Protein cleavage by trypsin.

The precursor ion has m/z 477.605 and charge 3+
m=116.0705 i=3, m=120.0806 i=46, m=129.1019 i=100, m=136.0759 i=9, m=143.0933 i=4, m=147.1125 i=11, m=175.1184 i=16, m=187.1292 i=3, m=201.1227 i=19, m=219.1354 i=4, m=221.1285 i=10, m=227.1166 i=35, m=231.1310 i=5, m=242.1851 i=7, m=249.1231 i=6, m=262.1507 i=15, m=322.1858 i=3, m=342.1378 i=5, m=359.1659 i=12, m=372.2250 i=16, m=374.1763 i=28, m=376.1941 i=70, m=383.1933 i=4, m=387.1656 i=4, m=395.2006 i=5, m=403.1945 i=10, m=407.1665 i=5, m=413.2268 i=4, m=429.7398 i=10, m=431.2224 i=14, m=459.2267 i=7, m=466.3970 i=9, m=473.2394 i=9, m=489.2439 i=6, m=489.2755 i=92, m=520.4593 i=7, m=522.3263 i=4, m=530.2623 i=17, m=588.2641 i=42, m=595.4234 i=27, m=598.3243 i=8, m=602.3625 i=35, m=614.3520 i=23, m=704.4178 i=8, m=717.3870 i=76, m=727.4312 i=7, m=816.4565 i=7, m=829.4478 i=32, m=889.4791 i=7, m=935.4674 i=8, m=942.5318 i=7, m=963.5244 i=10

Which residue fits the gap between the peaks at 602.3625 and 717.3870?
Observed 115.0245, residue mass 115.0269, matched to aspartate (D).

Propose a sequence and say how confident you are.
LKPEFVDIINSR
Est. probability: 0.98
Not ruled out: -

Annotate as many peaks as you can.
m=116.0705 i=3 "none", m=120.0806 i=46 "Imm-F", m=129.1019 i=100 "none", m=136.0759 i=9 "none", m=143.0933 i=4 "none", m=147.1125 i=11 "none", m=175.1184 i=16 "y_1", m=187.1292 i=3 "none", m=201.1227 i=19 "none", m=219.1354 i=4 "none", m=221.1285 i=10 "none", m=227.1166 i=35 "none", m=231.1310 i=5 "none", m=242.1851 i=7 "b_2", m=249.1231 i=6 "none", m=262.1507 i=15 "y_2", m=322.1858 i=3 "none", m=342.1378 i=5 "none", m=359.1659 i=12 "y_3-NH3", m=372.2250 i=16 "none", m=374.1763 i=28 "none", m=376.1941 i=70 "y_3", m=383.1933 i=4 "none", m=387.1656 i=4 "none", m=395.2006 i=5 "none", m=403.1945 i=10 "none", m=407.1665 i=5 "none", m=413.2268 i=4 "none", m=429.7398 i=10 "none", m=431.2224 i=14 "none", m=459.2267 i=7 "none", m=466.3970 i=9 "none", m=473.2394 i=9 "internal PEFV", m=489.2439 i=6 "none", m=489.2755 i=92 "y_4", m=520.4593 i=7 "none", m=522.3263 i=4 "none", m=530.2623 i=17 "none", m=588.2641 i=42 "internal PEFVD", m=595.4234 i=27 "none", m=598.3243 i=8 "b_5-NH3", m=602.3625 i=35 "y_5", m=614.3520 i=23 "none", m=704.4178 i=8 "none", m=717.3870 i=76 "y_6", m=727.4312 i=7 "none", m=816.4565 i=7 "y_7", m=829.4478 i=32 "b_7", m=889.4791 i=7 "none", m=935.4674 i=8 "none", m=942.5318 i=7 "b_8", m=963.5244 i=10 "y_8"

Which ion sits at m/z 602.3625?
m/z 602.3625 is due to y_5, that is, the last 5 residues (IINSR), charge 1+.

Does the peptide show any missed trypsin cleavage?
Count: 0.

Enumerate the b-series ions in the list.
b2, b7 and b8.

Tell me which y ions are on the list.
y1, y2, y3, y4, y5, y6, y7 and y8.